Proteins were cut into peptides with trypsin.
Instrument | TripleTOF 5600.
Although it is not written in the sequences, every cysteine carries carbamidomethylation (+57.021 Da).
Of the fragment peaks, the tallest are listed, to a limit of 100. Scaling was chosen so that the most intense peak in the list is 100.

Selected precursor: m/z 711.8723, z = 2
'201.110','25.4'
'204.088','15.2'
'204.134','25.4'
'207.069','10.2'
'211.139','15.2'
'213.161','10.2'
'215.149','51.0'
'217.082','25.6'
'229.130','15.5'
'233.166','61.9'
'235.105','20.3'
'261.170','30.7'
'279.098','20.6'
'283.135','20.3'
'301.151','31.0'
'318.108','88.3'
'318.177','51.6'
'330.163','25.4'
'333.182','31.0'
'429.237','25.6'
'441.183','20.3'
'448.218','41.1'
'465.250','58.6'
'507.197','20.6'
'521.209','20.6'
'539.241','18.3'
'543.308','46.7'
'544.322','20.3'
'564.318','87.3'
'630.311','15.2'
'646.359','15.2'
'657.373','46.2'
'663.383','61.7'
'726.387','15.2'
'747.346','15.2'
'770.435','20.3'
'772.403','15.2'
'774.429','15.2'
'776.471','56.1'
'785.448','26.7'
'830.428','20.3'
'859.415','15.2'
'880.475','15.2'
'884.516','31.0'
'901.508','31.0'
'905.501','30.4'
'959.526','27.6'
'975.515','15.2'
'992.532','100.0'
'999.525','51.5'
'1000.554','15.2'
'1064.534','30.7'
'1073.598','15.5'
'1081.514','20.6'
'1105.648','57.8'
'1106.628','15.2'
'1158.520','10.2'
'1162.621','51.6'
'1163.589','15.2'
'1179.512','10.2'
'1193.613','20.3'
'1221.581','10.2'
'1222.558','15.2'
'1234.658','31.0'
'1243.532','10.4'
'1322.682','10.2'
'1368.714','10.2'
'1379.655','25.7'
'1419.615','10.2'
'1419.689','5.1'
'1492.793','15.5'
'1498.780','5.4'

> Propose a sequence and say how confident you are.
  GMELSELVVFNGK [secure, 99%]

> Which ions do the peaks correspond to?
992.532  y9
318.108  b3
564.318  y5
663.383  y6
465.250  y4
776.471  y7
318.177  y3
448.218  y4-NH3
1234.658  y11
301.151  y3-NH3
905.501  y8
204.134  y2
330.163  internal-ELS
544.322  y10-H2O++
646.359  y6-NH3
859.415  b8
975.515  y9-NH3